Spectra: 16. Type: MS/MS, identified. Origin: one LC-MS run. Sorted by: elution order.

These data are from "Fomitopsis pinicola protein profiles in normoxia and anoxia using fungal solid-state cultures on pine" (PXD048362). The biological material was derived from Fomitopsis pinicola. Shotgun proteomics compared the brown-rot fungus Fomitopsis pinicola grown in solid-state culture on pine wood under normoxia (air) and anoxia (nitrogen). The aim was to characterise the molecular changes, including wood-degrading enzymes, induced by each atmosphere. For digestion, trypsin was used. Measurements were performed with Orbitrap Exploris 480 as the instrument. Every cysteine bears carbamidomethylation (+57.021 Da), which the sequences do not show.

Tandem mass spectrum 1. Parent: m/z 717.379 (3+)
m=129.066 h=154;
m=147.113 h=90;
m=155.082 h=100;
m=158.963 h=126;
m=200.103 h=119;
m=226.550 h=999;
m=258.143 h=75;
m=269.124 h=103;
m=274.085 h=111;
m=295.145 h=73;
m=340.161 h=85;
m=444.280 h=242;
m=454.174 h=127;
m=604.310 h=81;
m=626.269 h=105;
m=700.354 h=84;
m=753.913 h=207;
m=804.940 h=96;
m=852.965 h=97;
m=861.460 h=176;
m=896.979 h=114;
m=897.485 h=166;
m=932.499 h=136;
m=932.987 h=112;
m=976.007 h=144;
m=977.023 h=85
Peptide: GAASAANTPPQRKPDAVLEEK [90%]
Share of listed intensity explained: 39%
Fragment matches: 129.066 [b2+], 147.113 [y1+], 200.103 [b3+], 258.143 [y2-H2O+], 269.124 [b4-H2O+], 340.161 [b5-H2O+], 753.913 [y13++], 861.460 [y15++], 896.979 [y16++], 897.485 [y16++ isotope], 932.499 [y17++], 976.007 [y18++]

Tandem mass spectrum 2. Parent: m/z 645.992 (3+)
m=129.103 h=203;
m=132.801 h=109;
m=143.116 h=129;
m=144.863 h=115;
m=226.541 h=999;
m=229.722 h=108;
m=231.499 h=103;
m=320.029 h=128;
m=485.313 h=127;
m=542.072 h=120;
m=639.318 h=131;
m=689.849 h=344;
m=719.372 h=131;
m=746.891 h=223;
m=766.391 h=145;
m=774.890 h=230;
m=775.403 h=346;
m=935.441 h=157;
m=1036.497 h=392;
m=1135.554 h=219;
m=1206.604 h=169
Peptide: GSSGVGLTAAVTTDKETGER [90%]
Share of listed intensity explained: 41%
Fragment matches: 639.318 [y12++], 689.849 [y13++], 719.372 [y6+], 766.391 [y15-NH3++], 774.890 [y15++], 935.441 [y8+], 1036.497 [y9+], 1135.554 [y10+], 1206.604 [y11+]

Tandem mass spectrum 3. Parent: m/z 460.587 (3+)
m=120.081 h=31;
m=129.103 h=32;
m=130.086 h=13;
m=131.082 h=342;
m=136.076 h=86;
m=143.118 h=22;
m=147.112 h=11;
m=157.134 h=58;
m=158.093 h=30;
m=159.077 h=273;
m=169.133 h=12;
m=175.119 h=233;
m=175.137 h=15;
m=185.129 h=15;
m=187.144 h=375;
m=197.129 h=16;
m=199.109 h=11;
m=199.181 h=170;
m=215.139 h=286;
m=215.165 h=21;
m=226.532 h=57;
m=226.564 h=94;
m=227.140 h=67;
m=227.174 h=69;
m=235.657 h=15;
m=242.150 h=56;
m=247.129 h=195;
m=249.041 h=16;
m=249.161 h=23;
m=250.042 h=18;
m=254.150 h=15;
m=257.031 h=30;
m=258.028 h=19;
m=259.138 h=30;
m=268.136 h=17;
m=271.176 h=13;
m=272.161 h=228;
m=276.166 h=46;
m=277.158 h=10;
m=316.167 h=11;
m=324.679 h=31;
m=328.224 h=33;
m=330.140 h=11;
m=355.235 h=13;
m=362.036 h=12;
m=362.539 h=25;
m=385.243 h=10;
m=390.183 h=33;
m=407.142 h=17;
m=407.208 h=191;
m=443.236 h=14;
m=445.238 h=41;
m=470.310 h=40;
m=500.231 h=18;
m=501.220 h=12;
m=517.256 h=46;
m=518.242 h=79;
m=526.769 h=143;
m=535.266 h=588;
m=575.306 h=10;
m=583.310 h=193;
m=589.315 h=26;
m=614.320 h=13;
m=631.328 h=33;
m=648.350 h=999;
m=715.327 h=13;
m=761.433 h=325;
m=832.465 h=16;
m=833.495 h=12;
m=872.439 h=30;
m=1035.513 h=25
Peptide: TLIYSGRPMSVR [90%]
Share of listed intensity explained: 25%
Fragment matches: 136.076 [Imm-Y], 158.093 [y1-NH3+], 175.119 [y1+], 187.144 [a2+], 197.129 [b2-H2O+], 215.139 [b2+], 328.224 [b3+], 445.238 [y8++], 526.769 [y9++], 583.310 [y10++], 589.315 [y5+], 872.439 [y8-NH3+], 1035.513 [y9-NH3+]

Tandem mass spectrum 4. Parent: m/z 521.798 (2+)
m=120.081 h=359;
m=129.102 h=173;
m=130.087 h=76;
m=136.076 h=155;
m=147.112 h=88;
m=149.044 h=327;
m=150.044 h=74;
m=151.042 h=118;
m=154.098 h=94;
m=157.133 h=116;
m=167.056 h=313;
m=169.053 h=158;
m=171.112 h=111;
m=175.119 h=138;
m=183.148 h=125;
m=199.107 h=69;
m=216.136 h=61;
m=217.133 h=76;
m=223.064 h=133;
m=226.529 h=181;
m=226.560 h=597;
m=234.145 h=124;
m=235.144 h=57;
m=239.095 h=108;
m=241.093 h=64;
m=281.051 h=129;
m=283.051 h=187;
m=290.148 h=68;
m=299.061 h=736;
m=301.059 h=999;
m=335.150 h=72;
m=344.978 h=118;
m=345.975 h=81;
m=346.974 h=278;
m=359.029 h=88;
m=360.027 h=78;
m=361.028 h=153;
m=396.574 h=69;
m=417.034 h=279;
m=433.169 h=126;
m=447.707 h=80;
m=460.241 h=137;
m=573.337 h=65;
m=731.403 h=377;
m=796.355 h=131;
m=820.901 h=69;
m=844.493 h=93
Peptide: TPISALSPTR [90%]
Share of listed intensity explained: 10%
Fragment matches: 171.112 [a2+], 175.119 [y1+], 199.107 [b2+], 573.337 [y5+], 731.403 [y7+], 844.493 [y8+]

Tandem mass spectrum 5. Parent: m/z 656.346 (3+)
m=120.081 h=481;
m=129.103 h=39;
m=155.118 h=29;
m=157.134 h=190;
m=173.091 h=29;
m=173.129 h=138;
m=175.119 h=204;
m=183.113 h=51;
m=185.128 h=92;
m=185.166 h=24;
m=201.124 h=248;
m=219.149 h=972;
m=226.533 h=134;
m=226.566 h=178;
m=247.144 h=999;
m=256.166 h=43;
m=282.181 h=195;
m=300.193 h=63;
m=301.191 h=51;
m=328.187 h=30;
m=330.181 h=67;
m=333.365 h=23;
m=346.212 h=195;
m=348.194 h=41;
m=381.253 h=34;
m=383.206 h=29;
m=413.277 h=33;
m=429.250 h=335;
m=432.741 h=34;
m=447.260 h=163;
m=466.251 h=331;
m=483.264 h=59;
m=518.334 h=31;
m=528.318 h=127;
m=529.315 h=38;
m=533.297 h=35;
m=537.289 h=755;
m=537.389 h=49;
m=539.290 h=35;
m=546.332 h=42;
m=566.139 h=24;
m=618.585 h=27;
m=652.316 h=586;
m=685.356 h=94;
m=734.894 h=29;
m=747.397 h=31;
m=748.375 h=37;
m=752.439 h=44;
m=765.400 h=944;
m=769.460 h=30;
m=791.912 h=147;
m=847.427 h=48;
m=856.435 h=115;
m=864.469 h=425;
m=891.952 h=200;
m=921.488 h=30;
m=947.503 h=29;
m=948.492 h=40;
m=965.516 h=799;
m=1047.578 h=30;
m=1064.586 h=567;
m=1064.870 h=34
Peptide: AIAEGGVGGEEEVPLEVRR [90%]
Share of listed intensity explained: 12%
Fragment matches: 157.134 [a2+], 175.119 [y1+], 185.128 [b2+], 256.166 [b3+], 685.356 [y12++], 734.894 [y13++], 752.439 [y6-NH3+], 769.460 [y6+], 791.912 [y15++], 847.427 [y16-H2O++], 856.435 [y16++], 891.952 [y17++], 948.492 [y18++]

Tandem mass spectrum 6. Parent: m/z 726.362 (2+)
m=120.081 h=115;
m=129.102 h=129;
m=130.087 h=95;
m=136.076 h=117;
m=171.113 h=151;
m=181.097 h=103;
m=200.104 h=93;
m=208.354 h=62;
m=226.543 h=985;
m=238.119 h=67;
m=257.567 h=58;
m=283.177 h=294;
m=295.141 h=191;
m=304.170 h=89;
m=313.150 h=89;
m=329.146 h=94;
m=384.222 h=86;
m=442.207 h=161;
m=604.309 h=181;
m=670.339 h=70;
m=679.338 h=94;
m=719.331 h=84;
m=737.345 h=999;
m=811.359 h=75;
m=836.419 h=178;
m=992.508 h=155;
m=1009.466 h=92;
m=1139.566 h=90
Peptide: GGPTFGVVPGKTGYD [90%]
Share of listed intensity explained: 55%
Fragment matches: 120.081 [Imm-F], 136.076 [Imm-Y], 283.177 [internal PGK], 295.141 [b4-H2O+], 313.150 [b4+], 384.222 [internal PGKT], 442.207 [b5-H2O+], 604.309 [internal PGKTGY], 719.331 [y7-H2O+], 737.345 [y7+], 836.419 [y8+], 992.508 [y10+], 1139.566 [y11+]

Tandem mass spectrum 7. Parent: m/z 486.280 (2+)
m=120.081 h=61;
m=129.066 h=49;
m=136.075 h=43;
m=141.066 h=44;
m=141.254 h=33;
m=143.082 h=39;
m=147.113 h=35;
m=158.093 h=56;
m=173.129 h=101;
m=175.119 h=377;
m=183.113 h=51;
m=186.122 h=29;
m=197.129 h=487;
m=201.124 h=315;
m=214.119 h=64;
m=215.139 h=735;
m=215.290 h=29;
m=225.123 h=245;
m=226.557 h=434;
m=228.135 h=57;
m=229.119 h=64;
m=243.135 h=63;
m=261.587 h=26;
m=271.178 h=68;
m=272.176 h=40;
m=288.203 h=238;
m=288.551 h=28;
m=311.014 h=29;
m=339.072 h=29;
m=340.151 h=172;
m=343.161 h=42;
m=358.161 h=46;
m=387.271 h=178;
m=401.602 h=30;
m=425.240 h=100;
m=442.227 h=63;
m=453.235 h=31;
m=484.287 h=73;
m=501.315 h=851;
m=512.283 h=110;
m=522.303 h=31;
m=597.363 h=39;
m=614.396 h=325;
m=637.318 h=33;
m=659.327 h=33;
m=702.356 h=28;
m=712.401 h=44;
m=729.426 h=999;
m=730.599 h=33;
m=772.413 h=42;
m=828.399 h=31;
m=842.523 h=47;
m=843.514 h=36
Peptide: ELDINVIR [99%]
Share of listed intensity explained: 70%
Fragment matches: 158.093 [y1-NH3+], 175.119 [y1+], 186.122 [internal NV-CO], 201.124 [internal LD-CO], 214.119 [internal NV], 215.139 [a2+], 225.123 [b2-H2O+], 228.135 [internal IN], 229.119 [internal LD], 243.135 [b2+], 271.178 [y2-NH3+], 288.203 [y2+], 340.151 [b3-H2O+], 343.161 [internal DIN], 358.161 [b3+], 387.271 [y3+], 442.227 [internal DINV], 453.235 [b4-H2O+], 484.287 [y4-NH3+], 501.315 [y4+], 614.396 [y5+], 712.401 [y6-NH3+], 729.426 [y6+]

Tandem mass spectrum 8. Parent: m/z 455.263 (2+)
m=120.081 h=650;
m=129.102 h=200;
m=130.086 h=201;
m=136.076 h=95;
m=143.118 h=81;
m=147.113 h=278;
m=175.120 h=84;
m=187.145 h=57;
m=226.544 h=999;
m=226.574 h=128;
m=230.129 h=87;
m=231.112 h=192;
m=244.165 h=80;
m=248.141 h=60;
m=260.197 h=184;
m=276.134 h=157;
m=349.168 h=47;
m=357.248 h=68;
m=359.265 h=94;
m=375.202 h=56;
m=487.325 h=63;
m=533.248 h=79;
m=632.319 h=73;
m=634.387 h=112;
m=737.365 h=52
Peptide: QFFQVLK [99%]
Share of listed intensity explained: 55%
Fragment matches: 120.081 [Imm-F], 129.102 [y1-H2O+], 130.086 [y1-NH3+], 147.113 [y1+], 244.165 [y4++], 248.141 [a2+], 260.197 [y2+], 276.134 [b2+], 359.265 [y3+], 375.202 [internal FQV], 487.325 [y4+], 533.248 [b4-H2O+], 632.319 [b5-H2O+], 634.387 [y5+]

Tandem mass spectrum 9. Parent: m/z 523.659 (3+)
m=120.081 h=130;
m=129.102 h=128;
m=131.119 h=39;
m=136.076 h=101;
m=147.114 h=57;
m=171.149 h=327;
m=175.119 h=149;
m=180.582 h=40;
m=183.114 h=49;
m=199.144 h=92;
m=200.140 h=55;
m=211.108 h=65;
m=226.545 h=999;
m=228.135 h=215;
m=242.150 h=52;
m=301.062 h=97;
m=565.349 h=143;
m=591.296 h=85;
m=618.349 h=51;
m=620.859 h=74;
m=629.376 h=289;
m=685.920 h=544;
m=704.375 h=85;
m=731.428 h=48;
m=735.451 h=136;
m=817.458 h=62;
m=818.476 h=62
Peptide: VVIQYNIVRPVLR [90%]
Share of listed intensity explained: 52%
Fragment matches: 136.076 [Imm-Y], 171.149 [a2+], 175.119 [y1+], 199.144 [b2+], 200.140 [internal NI-CO], 228.135 [internal NI], 242.150 [internal IQ], 565.349 [y9++], 620.859 [y10-NH3++], 629.376 [y10++], 685.920 [y11++], 735.451 [y12++]

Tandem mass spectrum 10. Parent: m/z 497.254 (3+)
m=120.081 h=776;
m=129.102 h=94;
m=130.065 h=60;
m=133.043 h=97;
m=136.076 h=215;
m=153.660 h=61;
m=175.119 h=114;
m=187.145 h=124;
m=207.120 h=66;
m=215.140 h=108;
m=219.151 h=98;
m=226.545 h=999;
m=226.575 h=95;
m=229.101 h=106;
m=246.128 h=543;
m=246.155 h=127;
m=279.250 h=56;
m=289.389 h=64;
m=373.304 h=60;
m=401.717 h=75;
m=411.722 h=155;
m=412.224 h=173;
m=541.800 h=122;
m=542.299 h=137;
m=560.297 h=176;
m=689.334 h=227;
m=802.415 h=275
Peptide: CIEATILEFHTR [90%]
Share of listed intensity explained: 50%
Fragment matches: 120.081 [Imm-F], 133.043 [a1+], 175.119 [y1+], 187.145 [internal TI-CO], 207.120 [y3++], 215.140 [internal TI], 246.128 [a2+], 401.717 [y6++], 560.297 [y4+], 689.334 [y5+], 802.415 [y6+]

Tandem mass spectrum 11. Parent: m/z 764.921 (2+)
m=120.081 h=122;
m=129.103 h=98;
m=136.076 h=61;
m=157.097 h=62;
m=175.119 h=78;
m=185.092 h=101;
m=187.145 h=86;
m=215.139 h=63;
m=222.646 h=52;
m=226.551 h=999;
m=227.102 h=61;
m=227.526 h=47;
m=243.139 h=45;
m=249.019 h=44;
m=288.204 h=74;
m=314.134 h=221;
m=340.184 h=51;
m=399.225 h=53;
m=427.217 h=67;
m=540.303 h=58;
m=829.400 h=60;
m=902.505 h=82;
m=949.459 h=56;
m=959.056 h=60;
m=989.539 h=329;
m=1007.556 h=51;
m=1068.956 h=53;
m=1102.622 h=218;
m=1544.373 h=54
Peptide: SPELLSTGNLGTIAR [90%]
Share of listed intensity explained: 39%
Fragment matches: 157.097 [a2+], 175.119 [y1+], 185.092 [b2+], 314.134 [b3+], 340.184 [internal PEL], 399.225 [a4+], 427.217 [b4+], 540.303 [b5+], 902.505 [y9+], 989.539 [y10+], 1102.622 [y11+]

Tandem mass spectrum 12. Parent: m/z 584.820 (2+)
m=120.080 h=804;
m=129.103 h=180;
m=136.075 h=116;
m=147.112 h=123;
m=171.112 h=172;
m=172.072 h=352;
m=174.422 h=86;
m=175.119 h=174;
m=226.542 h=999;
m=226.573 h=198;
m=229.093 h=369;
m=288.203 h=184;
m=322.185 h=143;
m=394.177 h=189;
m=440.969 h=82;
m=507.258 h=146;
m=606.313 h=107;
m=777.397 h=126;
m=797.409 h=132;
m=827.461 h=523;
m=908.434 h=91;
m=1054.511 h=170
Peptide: NGGLPVLDDLR [99%]
Share of listed intensity explained: 29%
Fragment matches: 172.072 [b2+], 175.119 [y1+], 229.093 [b3+], 288.203 [y2+], 827.461 [y7+]
Likely also present: ALHDTFAAFGNVLSCK, 3+, precursor 584.29. Ions: 147.112 [y1+], 322.185 [b3+], 394.177 [y3+], 507.258 [y4+], 777.397 [y7+]

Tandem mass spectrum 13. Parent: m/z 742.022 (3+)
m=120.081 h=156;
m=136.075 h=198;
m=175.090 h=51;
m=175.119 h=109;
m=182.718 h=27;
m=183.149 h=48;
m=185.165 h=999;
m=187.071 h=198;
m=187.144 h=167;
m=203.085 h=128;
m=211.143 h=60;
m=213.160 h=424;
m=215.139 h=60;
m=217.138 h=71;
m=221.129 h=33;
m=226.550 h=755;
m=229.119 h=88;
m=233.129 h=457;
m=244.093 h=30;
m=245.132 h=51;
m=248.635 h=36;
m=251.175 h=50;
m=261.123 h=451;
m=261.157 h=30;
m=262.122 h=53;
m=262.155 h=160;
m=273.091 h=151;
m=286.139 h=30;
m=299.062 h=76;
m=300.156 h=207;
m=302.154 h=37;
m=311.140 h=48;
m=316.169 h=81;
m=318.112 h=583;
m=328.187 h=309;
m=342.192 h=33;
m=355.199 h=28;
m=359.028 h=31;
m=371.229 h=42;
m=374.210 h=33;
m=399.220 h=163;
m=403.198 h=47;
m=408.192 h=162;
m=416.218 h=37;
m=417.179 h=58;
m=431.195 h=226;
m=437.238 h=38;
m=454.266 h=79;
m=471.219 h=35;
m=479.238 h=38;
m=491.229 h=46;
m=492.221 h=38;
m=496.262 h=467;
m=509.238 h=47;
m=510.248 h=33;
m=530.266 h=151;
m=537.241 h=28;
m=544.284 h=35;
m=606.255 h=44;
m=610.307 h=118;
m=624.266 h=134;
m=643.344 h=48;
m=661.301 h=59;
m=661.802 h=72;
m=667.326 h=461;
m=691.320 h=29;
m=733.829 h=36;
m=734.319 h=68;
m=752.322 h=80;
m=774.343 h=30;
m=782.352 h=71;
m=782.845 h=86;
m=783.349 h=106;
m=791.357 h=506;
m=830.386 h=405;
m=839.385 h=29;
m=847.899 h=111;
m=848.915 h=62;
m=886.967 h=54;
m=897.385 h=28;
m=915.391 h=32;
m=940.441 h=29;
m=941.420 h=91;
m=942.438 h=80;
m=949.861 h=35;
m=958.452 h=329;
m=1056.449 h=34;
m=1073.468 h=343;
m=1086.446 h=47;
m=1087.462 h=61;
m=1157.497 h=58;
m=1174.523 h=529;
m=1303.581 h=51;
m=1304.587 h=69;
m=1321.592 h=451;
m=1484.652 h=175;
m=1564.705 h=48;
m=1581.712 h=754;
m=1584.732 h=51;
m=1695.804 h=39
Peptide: VLDAMLPYFTDQYGNPHSR [99%]
Share of listed intensity explained: 82%
Fragment matches: 120.081 [Imm-F], 136.075 [Imm-Y], 175.090 [internal AM-CO], 175.119 [y1+], 183.149 [internal LP-CO], 185.165 [a2+], 187.071 [internal DA], 203.085 [internal AM], 211.143 [internal LP], 213.160 [b2+], 217.138 [internal ML-CO], 229.119 [internal LD], 233.129 [internal PY-CO], 244.093 [internal DQ], 245.132 [internal ML], 248.635 [y4++], 261.123 [internal PY], 262.155 [y2+], 300.156 [internal LDA], 311.140 [internal YF], 316.169 [internal AML], 318.112 [internal DAM], 328.187 [b3+], 371.229 [a4+], 374.210 [internal LPY], 399.220 [b4+], 408.192 [internal PYF], 431.195 [internal LDAM], 471.219 [y8-NH3++], 479.238 [y4-NH3+], 496.262 [y4+], 509.238 [internal PYFT], 530.266 [b5+], 537.241 [y9++], 610.307 [y5+], 624.266 [internal PYFTD], 643.344 [b6+], 661.301 [y11++], 661.802 [y11++ isotope], 667.326 [y6+], 733.829 [y12-H2O++], 734.319 [y12-NH3++], 752.322 [internal PYFTDQ], 782.352 [y13-H2O++], 782.845 [y13-NH3++], 783.349 [y13-NH3++ isotope], 791.357 [y13++], 830.386 [y7+], 839.385 [y14-NH3++], 847.899 [y14++], 940.441 [y8-H2O+], 941.420 [y8-NH3+], 958.452 [y8+], 1056.449 [y9-NH3+], 1073.468 [y9+], 1157.497 [y10-NH3+], 1174.523 [y10+], 1303.581 [y11-H2O+], 1304.587 [y11-H2O+ isotope], 1321.592 [y11+], 1484.652 [y12+], 1581.712 [y13+]

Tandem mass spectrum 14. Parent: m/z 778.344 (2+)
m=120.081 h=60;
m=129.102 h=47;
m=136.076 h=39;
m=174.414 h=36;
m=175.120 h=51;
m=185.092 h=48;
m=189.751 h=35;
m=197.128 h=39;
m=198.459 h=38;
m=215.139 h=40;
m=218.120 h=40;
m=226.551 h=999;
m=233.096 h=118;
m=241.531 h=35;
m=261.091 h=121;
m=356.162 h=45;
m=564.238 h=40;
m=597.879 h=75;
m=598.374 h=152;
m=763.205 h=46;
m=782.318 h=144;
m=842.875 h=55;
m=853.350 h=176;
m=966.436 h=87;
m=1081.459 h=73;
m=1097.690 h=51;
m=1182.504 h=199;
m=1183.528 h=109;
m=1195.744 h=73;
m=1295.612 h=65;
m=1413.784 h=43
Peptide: EMITDLASMMEER [99%]
Share of listed intensity explained: 35%
Fragment matches: 175.120 [y1+], 233.096 [a2+], 261.091 [b2+], 356.162 [b3-H2O+], 564.238 [y4+], 782.318 [y6+], 853.350 [y7+], 966.436 [y8+], 1081.459 [y9+], 1182.504 [y10+], 1295.612 [y11+]

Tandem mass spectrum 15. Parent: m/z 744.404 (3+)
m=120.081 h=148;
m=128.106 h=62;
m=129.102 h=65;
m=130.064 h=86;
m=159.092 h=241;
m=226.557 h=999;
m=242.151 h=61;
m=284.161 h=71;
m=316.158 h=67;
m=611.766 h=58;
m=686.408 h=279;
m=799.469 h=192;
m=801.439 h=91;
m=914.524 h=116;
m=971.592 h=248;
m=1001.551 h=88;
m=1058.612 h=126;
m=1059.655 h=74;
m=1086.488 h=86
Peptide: KVDIPFVWGSTSLDPSILEK [90%]
Share of listed intensity explained: 39%
Fragment matches: 120.081 [Imm-F], 129.102 [y1-H2O+], 159.092 [Imm-W], 686.408 [y6+], 799.469 [b7+], 801.439 [y7+], 914.524 [y8+], 1001.551 [y9+]

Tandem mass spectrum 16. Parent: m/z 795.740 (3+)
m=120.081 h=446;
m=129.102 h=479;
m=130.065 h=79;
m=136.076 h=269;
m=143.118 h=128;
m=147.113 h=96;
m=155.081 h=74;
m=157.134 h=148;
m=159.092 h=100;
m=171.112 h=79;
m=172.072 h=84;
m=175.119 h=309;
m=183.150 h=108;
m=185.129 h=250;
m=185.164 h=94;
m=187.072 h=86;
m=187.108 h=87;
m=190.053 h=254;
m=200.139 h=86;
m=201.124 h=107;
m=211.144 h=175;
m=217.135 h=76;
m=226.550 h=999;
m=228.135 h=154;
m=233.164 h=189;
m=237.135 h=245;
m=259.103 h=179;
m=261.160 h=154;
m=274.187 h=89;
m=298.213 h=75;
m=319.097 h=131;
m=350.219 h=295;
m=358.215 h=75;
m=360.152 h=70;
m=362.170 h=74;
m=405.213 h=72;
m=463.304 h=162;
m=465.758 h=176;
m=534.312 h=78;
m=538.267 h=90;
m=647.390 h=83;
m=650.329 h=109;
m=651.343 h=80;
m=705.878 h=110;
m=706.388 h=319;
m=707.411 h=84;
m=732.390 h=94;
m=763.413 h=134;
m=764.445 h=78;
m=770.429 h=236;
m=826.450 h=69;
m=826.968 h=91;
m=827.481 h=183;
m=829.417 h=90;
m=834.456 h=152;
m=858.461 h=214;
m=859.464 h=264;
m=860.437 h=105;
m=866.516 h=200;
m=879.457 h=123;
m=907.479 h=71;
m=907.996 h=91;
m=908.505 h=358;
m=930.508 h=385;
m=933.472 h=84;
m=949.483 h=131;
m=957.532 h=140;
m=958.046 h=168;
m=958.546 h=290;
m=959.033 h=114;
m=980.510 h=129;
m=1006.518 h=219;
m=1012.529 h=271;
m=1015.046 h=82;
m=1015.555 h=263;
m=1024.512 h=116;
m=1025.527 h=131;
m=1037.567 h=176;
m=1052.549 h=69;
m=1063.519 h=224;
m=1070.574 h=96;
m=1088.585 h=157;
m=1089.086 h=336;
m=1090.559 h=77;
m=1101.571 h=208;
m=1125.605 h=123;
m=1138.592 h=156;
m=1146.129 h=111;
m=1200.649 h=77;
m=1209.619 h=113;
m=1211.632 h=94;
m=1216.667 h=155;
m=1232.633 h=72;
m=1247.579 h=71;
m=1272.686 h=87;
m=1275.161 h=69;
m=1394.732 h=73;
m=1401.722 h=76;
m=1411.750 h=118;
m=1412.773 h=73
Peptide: HLGLDNLADNIASATFDVINSGK [90%]
Share of listed intensity explained: 16%
Fragment matches: 120.081 [Imm-F], 129.102 [y1-H2O+], 147.113 [y1+], 187.108 [y2-NH3+], 405.213 [y4+], 650.329 [b6+], 732.390 [y7+], 763.413 [b7+], 834.456 [b8+], 879.457 [y8+], 949.483 [b9+], 980.510 [y9+], 1063.519 [b10+], 1138.592 [y11+], 1209.619 [y12+]